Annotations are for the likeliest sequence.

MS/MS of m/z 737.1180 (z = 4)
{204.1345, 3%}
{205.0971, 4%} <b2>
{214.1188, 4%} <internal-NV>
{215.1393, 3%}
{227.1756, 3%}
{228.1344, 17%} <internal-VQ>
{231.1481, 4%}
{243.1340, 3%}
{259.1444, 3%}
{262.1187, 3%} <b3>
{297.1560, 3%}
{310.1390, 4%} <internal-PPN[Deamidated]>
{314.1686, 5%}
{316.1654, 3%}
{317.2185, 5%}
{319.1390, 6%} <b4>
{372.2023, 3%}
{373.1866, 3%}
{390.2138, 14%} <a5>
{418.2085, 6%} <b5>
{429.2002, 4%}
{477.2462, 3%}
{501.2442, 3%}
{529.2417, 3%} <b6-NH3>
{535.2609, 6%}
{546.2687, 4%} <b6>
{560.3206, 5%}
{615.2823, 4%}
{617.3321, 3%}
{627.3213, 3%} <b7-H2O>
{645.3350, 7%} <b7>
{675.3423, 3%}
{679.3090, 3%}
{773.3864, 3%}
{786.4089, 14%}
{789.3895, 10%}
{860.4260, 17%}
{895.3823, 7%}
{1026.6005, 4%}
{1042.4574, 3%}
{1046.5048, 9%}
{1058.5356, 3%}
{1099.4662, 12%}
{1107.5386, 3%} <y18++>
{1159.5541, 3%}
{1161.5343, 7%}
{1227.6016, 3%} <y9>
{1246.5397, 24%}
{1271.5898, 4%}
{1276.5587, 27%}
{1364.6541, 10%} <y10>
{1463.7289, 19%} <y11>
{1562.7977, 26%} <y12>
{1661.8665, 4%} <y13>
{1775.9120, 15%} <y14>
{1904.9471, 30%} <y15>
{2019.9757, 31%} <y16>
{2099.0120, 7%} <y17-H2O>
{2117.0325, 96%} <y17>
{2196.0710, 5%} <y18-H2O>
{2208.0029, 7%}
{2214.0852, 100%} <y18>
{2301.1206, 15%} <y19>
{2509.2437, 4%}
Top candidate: GFGGVQVSPPN[Deamidated]ENVVVHNPSRPWWER
Conf.: 80%
Also possible: GFGGVQVSPPNEN[Deamidated]VVVHNPSRPWWER, probability 15%
Too few site-determining ions to place the modification firmly.
Measured neutral mass: 2944.443 Da

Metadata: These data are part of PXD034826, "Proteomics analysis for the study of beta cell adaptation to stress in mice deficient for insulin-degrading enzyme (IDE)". Sample organism: Mus musculus. Experimental condition: strain: NOD; material: pancreatic islets. Cleavage enzyme: trypsin. Run on timsTOF. The software merged each recognised isotope cluster into one peak at charge 1.